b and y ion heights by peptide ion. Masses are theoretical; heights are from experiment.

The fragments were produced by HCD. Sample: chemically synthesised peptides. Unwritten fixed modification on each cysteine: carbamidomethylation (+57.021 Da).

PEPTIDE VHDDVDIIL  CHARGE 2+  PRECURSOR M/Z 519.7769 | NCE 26
132.102 | 130 [y1]
237.135 | 10 [b2]
245.186 | 140 [y2]
341.146 | 10 [b6++]
397.688 | 30 [b7++]
467.188 | 20 [b4]
566.257 | 30 [b5]
681.284 | 340 [b6]
794.368 | 999 [b7]
907.452 | 170 [b8]

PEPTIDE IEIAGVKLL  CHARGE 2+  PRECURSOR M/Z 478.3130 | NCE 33
132.102 | 40 [y1]
243.134 | 999 [b2]
245.186 | 40 [y2]
356.218 | 150 [b3]
373.281 | 340 [y3]
472.349 | 40 [y4]
529.371 | 240 [y5]
600.408 | 370 [y6]
711.440 | 60 [b7]
713.492 | 350 [y7]
824.524 | 40 [b8]
842.535 | 120 [y8]

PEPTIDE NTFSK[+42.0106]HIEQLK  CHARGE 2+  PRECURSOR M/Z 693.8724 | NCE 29
147.113 | 370 [y1]
216.098 | 559 [b2]
260.197 | 290 [y2]
363.166 | 160 [b3]
384.224 | 10 [y6++]
388.255 | 170 [y3]
450.198 | 50 [b4]
469.277 | 80 [y7++]
500.248 | 40 [b8++]
512.793 | 220 [y8++]
517.298 | 400 [y4]
564.278 | 100 [b9++]
586.327 | 999 [y9++]
620.304 | 40 [b5]
620.820 | 50 [b10++]
630.382 | 340 [y5]
636.851 | 519 [y10++]
757.363 | 220 [b6]
767.441 | 729 [y6]
870.447 | 190 [b7]
937.547 | 290 [y7]
999.489 | 220 [b8]
1024.579 | 809 [y8]
1127.548 | 280 [b9]
1171.647 | 569 [y9]
1240.632 | 210 [b10]